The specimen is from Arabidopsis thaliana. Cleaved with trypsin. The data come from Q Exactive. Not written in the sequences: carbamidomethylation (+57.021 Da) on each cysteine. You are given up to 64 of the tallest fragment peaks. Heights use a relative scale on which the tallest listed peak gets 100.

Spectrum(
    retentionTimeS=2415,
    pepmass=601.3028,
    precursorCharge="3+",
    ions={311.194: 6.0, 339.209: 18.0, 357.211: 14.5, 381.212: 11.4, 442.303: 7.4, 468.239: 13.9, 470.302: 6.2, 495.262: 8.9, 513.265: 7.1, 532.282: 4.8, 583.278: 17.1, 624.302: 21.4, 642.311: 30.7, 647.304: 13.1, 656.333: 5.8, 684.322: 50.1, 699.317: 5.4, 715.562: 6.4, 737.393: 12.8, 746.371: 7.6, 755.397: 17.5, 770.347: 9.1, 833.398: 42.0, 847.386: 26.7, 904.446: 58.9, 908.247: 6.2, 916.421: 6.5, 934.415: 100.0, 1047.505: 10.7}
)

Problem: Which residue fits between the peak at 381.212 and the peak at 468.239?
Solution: Here the gap is 87.027, a match for serine (S) with its residue mass of 87.032.

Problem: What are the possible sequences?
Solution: QVVADELLSYTDSFSK (prob. 0.99)

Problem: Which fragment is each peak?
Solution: 381.212 y3 +FSK, 468.239 y4 +S, 583.278 y5 +D, 684.322 y6 +T, 847.386 y7 +Y, 934.415 y8 +S, 1047.505 y9 +L, 513.265 b5, 642.311 b6 +E, 755.397 b7 +L, 916.421 y8-H2O, 495.262 b5-H2O, 624.302 b6-H2O, 737.393 b7-H2O

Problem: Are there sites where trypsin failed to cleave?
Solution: None.